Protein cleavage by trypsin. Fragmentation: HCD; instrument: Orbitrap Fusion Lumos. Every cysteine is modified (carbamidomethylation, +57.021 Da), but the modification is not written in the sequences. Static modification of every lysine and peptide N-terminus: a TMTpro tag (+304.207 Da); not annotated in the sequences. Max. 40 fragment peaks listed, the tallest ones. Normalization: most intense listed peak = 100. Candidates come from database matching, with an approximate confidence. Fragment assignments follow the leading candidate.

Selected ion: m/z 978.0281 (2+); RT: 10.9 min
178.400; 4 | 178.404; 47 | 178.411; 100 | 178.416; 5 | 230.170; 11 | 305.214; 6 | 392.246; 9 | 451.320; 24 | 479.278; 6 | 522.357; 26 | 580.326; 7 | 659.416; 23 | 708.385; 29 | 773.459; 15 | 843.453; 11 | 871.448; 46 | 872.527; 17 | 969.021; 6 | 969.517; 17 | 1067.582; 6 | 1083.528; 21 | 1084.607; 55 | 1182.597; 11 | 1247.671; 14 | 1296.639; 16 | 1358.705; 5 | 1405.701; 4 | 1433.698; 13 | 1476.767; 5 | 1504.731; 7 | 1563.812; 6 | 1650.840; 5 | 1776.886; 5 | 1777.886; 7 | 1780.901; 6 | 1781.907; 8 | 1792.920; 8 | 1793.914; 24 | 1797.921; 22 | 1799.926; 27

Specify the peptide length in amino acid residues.
It has 12 residues.

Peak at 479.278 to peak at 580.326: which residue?
Gap of 101.048 observed, consistent with residue mass 101.048 for threonine (T).

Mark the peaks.
y1+ at 451.320, y2+ at 522.357, y3+ at 659.416, y4+ at 773.459, y5+ at 872.527, y7+ at 1084.607, y8+ at 1247.671, y10+ at 1476.767, y11+ at 1563.812, b1+ at 392.246, b2+ at 479.278, b3+ at 580.326, b4+ at 708.385, b5+ at 871.448, b7+ at 1083.528, b8+ at 1182.597, b9+ at 1296.639, b10+ at 1433.698, b11+ at 1504.731, y7-NH3+ at 1067.582, y9-NH3+ at 1358.705, a5+ at 843.453, a10+ at 1405.701, p-H2O++ at 969.021, p-NH3++ at 969.517, cleaved tag at 305.214

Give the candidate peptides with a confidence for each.
SSTQYPDVNHAK (confident)